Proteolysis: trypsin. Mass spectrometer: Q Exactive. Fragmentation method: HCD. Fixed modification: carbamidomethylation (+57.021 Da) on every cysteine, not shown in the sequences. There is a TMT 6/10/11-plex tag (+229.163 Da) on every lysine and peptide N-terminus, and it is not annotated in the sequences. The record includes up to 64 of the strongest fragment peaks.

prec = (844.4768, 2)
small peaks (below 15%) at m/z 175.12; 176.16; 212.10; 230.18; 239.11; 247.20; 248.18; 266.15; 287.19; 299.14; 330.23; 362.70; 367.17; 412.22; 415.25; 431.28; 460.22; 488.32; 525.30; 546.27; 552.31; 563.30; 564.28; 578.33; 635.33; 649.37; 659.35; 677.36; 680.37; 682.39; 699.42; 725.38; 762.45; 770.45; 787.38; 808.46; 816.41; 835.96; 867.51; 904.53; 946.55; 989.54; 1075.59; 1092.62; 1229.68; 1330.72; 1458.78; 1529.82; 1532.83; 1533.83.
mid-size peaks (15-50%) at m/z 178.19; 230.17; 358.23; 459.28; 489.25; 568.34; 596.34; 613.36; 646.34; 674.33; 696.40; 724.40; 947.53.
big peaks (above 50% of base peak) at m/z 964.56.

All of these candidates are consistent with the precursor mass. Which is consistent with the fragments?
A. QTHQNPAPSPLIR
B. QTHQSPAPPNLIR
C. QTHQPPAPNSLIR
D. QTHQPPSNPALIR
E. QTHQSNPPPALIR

Selected: C, QTHQPPAPNSLIR.

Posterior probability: 99%
Peak assignments: 175.12: y1, 488.32: y4, 699.42: y6, 770.45: y7, 867.51: y8, 964.56: y9, 1092.62: y10, 1229.68: y11, 1330.72: y12, 358.23: b1, 459.28: b2, 596.34: b3, 724.40: b4, 989.54: b7, 682.39: y6-NH3, 946.55: y9-H2O, 947.53: y9-NH3, 1075.59: y10-NH3, 578.33: b3-H2O, 635.33: b10-H2O²⁺, 330.23: a1, 431.28: a2, 568.34: a3, 696.40: a4, 835.96: prec-NH3²⁺, 212.10: internal-PN, 239.11: internal-TH, 266.15: internal-PPA, 299.14: internal-PNS, 367.17: internal-THQ, 412.22: internal-PNSL, 525.30: internal-PNSLI, 564.28: internal-PPAPNS, 230.17: cleaved tag